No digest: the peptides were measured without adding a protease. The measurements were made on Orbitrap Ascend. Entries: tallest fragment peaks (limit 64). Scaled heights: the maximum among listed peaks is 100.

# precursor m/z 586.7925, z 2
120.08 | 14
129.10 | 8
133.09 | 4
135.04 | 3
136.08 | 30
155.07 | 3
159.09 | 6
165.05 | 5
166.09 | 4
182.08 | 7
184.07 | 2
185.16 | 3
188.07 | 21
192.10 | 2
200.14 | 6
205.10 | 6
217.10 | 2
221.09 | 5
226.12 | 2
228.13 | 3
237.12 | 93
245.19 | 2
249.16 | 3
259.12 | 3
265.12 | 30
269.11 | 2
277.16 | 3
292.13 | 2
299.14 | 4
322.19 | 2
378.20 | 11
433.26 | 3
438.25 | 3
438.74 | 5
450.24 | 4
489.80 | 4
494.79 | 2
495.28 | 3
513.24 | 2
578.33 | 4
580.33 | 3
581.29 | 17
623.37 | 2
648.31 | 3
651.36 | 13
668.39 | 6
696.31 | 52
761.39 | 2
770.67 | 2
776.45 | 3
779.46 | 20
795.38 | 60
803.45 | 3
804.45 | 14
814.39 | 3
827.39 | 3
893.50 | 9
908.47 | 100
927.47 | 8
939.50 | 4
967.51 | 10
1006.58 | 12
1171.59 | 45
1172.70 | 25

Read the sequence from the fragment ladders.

Precursor m/z 586.7925 at 2+ works out to 1171.570 Da neutral mass.

y series, reading in from the C-terminus, initial value water plus a proton (19.018):
y1 166.09: +147.07 = F
y2 322.19: +156.10 = R
y3 450.24: +128.05 = Q
y4 581.29: +131.05 = M
y5 696.31: +115.02 = D
y6 795.38: +99.07 = V
y7 908.47: +113.09 = L/I
Gap between the last y ion and the whole peptide (MH+): 264.11 = a gap that may be T + Y (this step gives no order)

b series, read from the N-terminus, starting from a proton (1.007):
b2 265.12: +264.11 = a gap that may be T + Y (this step gives no order)
b3 378.20: +113.08 = L/I

These steps get as far as [264.11 Da]LVDMQRF, leaving the gaps open. Leu and Ile weigh the same, so both are written L.

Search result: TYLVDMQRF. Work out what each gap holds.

264.11 = TY (calculated 264.111)
Peptide mass: 1171.570 Da (calculated).

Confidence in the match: confident, 99%
Ion assignments: 908.47 is y7, 237.12 is a2, 795.38 is y6, 696.31 is y5, 136.08 is imm. Y, 265.12 is b2, 581.29 is y4, 120.08 is imm. F, 378.20 is b3, 450.24 is y3, 166.09 is y1, 249.16 is YL-CO internal, 277.16 is YL internal, 322.19 is y2
Apparently also in the isolation window: RYIFAKNLF/2 at m/z 586.34, with 433.26 is b3, 580.33 is b4, 651.36 is b5, 779.46 is b6, 893.50 is b7, 1006.58 is b8